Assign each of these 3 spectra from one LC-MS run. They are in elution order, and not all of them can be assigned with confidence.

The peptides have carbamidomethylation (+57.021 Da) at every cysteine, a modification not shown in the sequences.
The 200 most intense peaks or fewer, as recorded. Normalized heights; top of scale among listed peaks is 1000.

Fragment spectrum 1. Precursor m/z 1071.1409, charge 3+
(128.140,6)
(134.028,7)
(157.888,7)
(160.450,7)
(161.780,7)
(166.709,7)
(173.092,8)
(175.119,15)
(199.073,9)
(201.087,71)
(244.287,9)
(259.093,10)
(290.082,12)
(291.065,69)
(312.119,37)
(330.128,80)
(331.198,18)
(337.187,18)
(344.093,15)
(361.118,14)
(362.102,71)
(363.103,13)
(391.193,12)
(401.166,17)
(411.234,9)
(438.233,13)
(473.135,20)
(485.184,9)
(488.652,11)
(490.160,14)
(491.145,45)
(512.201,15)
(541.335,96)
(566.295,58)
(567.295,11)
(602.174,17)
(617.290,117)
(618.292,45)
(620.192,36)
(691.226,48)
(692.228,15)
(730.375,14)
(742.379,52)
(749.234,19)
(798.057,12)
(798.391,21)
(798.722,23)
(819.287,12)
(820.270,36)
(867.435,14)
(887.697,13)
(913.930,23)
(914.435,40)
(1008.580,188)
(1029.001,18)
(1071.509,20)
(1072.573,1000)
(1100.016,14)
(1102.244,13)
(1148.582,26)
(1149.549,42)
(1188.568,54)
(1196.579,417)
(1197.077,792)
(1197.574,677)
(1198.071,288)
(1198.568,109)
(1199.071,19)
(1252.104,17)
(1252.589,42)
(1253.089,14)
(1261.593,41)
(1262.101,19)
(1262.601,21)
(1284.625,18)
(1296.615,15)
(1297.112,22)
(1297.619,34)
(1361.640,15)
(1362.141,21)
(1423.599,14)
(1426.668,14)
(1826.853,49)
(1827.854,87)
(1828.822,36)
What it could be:
* CEAEEAEPPAATQ(deam)PQTSETQTSHLPESER (moderate, 65%)
* CEAEEAEPPAATQPQ(deam)TSETQTSHLPESER (very weak, 20%)
Observed mass: 3210.401 Da
Assigned peaks (best match): 1197.077 (y22^2), 1197.574 (y22^2 13C), 1198.071 (y22^2 13C2), 617.290 (y5), 1198.568 (y22^2 13C3), 1827.854 (y16 13C), 330.128 (internal-EAE), 201.087 (internal-EA), 1188.568 (y22-NH3^2), 1826.853 (y16), 618.292 (y5 13C), 1252.589 (y23-H2O^2), 1261.593 (y23^2), 914.435 (y16^2 13C), 312.119 (internal-EAE-H2O), 913.930 (y16^2), 1362.141 (y25^2 13C), 1262.601 (y23^2 13C2), 1262.101 (y23^2 13C), 337.187 (internal-PPAA), 1284.625 (y11), 401.166 (internal-AEEA), 1361.640 (y25^2), 175.119 (y1), 1100.016 (y20^2), 867.435 (y7), 490.160 (b4), 361.118 (b3), 1253.089 (y23-H2O^2 13C), 730.375 (y6), 438.233 (internal-PPAAT), 290.082 (b2), 819.287 (b7), 391.193 (y3), 259.093 (internal-EE), 173.092 (internal-AT)

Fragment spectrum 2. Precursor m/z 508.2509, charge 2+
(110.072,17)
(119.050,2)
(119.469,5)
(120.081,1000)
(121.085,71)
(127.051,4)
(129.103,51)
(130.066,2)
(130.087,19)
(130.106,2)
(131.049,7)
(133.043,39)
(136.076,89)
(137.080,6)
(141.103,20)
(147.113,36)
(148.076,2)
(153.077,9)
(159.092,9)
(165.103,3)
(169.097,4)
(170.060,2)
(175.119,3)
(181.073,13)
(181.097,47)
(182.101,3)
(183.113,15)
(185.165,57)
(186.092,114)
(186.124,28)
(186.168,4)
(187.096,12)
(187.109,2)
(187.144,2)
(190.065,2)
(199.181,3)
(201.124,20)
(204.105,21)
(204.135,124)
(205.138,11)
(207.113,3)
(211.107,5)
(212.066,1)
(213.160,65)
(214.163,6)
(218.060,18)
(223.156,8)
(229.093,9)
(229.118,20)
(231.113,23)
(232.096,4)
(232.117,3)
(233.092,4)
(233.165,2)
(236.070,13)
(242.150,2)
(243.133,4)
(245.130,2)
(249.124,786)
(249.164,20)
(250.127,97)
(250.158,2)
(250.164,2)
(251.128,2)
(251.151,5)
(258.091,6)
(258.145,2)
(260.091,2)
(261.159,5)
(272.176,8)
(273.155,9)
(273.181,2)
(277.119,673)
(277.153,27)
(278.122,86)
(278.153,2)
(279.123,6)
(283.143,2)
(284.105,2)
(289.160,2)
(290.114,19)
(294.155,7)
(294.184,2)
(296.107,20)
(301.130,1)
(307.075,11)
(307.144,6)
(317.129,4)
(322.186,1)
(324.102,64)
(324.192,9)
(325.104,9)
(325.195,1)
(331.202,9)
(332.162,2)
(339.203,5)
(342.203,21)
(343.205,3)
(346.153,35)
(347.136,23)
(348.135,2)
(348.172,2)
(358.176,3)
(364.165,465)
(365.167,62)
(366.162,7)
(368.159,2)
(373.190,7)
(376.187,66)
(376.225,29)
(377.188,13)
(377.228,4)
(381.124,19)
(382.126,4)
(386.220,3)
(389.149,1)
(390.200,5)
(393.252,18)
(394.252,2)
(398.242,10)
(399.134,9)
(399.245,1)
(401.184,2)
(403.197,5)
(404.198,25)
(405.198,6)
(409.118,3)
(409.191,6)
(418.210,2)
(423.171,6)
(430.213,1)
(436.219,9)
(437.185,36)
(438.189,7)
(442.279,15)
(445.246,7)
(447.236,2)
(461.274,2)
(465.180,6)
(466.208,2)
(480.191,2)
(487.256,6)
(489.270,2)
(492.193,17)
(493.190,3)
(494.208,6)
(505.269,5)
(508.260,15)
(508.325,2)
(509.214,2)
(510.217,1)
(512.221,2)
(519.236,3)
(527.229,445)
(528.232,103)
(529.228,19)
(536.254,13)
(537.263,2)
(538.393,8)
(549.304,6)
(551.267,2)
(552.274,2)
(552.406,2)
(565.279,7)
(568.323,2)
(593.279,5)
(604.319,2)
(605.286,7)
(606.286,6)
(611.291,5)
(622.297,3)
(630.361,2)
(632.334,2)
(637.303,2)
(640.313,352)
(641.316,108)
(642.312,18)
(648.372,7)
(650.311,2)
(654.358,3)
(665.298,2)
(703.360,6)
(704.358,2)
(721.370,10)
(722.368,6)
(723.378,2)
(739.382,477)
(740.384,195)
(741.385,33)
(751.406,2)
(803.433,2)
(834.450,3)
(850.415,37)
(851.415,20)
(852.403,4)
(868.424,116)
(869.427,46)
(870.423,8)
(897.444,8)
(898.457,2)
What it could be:
* FEVLYCGK (very strong, 99%)
Modifications: only the fixed ones; Matched intensity: 87%; Observed mass: 1014.487 Da
Assigned peaks: 120.081 (immonium F), 249.124 (a2), 277.119 (b2), 739.382 (y6), 364.165 (y3), 527.229 (y4), 640.313 (y5), 740.384 (y6 13C), 204.135 (y2), 868.424 (y7), 641.316 (y5 13C), 528.232 (y4 13C), 250.127 (a2 13C), 136.076 (immonium Y), 278.122 (b2 13C), 121.085 (immonium F 13C), 376.187 (b3), 213.160 (internal-VL), 324.102 (internal-YC), 365.167 (y3 13C), 185.165 (internal-VL-CO), 129.103 (y1-H2O), 869.427 (y7 13C), 133.043 (immonium C(cam)), 850.415 (y7-H2O), 147.113 (y1), 437.185 (internal-LYC), 346.153 (y3-H2O), 741.385 (y6 13C2), 376.225 (internal-VLY), 186.124 (y2-H2O), 277.153 (internal-LY), 347.136 (y3-NH3), 342.203 (internal-EVL), 201.124 (internal-EV-CO), 851.415 (y7-H2O 13C), 296.107 (internal-YC-CO), 229.118 (internal-EV), 381.124 (internal-YCG), 130.087 (y1-NH3), 218.060 (internal-CG), 536.254 (internal-VLYC), 377.188 (b3 13C), 205.138 (y2 13C), 324.192 (internal-EVL-H2O), 325.104 (internal-YC 13C), 870.423 (y7 13C2), 438.189 (internal-LYC 13C), 214.163 (internal-VL 13C), 137.080 (immonium Y 13C), 494.208 (internal-LYCG), 279.123 (b2 13C2), 505.269 (internal-EVLY), 211.107 (internal-EV-H2O), 382.126 (internal-YCG 13C), 186.168 (internal-VL-CO 13C), 377.228 (internal-VLY 13C), 358.176 (b3-H2O), 343.205 (internal-EVL 13C), 187.109 (y2-NH3), 489.270 (b4), 251.128 (a2 13C2), 537.263 (internal-VLYC 13C), 461.274 (a4), 130.106 (y1-H2O 13C), 190.065 (internal-CG-CO), 325.195 (internal-EVL-H2O 13C)

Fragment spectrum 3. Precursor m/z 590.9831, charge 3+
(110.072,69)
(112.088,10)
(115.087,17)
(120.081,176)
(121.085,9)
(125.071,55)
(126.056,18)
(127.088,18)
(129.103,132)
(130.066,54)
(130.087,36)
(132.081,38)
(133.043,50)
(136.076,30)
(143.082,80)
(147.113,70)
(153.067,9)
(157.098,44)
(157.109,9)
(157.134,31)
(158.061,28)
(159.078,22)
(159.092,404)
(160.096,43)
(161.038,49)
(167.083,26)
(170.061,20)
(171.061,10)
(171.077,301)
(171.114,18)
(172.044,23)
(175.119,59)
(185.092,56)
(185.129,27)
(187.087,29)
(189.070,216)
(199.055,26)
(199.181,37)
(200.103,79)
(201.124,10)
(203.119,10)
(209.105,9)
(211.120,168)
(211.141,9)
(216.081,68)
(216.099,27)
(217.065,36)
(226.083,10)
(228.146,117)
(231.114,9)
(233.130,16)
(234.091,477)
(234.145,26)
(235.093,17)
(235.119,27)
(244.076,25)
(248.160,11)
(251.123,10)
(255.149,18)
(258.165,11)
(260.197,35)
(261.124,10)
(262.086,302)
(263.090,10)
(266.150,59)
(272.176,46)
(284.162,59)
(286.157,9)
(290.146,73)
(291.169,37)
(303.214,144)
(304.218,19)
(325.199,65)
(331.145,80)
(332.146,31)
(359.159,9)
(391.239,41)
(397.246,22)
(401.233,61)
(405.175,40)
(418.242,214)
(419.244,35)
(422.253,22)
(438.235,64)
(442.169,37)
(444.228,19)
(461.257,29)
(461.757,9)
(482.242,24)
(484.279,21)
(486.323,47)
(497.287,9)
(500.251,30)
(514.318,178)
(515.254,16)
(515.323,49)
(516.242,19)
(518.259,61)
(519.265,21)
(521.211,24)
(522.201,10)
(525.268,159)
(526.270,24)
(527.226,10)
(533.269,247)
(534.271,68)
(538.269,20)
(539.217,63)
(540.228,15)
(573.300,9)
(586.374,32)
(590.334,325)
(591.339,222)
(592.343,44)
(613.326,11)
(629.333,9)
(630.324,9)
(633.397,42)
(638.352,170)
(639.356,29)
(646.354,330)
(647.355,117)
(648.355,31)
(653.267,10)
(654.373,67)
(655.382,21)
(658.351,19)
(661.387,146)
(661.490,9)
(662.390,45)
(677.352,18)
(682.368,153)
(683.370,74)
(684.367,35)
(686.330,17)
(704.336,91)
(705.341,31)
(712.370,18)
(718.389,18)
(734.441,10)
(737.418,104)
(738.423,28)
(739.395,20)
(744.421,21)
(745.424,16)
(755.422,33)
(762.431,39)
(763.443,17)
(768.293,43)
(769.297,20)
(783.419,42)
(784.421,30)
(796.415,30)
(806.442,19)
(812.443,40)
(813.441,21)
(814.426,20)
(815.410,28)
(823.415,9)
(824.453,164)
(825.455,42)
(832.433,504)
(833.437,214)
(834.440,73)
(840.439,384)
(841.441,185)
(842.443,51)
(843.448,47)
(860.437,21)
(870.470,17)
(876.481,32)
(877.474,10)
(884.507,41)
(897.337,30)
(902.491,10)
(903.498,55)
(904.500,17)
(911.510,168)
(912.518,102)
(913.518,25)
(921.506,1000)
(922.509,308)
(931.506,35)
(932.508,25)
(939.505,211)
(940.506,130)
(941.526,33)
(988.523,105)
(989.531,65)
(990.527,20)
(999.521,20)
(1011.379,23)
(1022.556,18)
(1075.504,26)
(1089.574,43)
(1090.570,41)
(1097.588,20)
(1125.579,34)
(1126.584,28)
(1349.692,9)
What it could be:
* ARPPPYTGVWLDDRK (very strong, 99%)
Modifications: none; Matched intensity: 43%; Observed mass: 1769.927 Da
Assigned peaks: 832.433 (y6), 159.092 (immonium W), 840.439 (b8), 646.354 (y5), 533.269 (y4), 833.437 (y6 13C), 418.242 (y3), 939.505 (b9), 841.441 (b8 13C), 211.120 (b2-NH3), 911.510 (a9), 682.368 (b6), 303.214 (y2), 129.103 (y1-H2O), 940.506 (b9 13C), 228.146 (b2), 647.355 (y5 13C), 988.523 (y8), 912.518 (a9 13C), 683.370 (b6 13C), 834.440 (y6 13C2), 147.113 (y1), 534.271 (y4 13C), 654.373 (a6), 989.531 (y8 13C), 325.199 (b3), 518.259 (internal-PYTGV), 842.443 (b8 13C2), 843.448 (b8 13C3), 157.098 (internal-GV), 1089.574 (y9), 160.096 (immonium W 13C), 783.419 (b7), 1090.570 (y9 13C), 812.443 (a8), 130.087 (y1-NH3), 419.244 (y3 13C), 931.506 (y7), 1125.579 (b10), 755.422 (a7), 648.355 (y5 13C2), 500.251 (internal-LDDR), 784.421 (b7 13C), 136.076 (immonium Y), 461.257 (b9-H2O^2), 1126.584 (b10 13C), 815.410 (y6-NH3), 932.508 (y7 13C), 913.518 (a9 13C2), 422.253 (b4), 159.078 (internal-TG), 519.265 (internal-PYTGV 13C), 655.382 (a6 13C), 813.441 (a8 13C), 1097.588 (a10), 814.426 (y6-H2O), 990.527 (y8 13C2), 304.218 (y2 13C), 444.228 (internal-TGVW), 516.242 (y4-NH3), 677.352 (b12^2), 515.254 (y4-H2O), 233.130 (internal-PY-CO), 261.124 (internal-PY), 112.088 (immonium R-NH3), 203.119 (b4-NH3^2), 286.157 (internal-VW), 823.415 (b8-NH3), 1349.692 (y11), 461.757 (b9-H2O^2 13C)

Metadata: This sample is of Homo sapiens origin. Proteins were cut into peptides with trypsin. For these spectra the fragmentation method was HCD.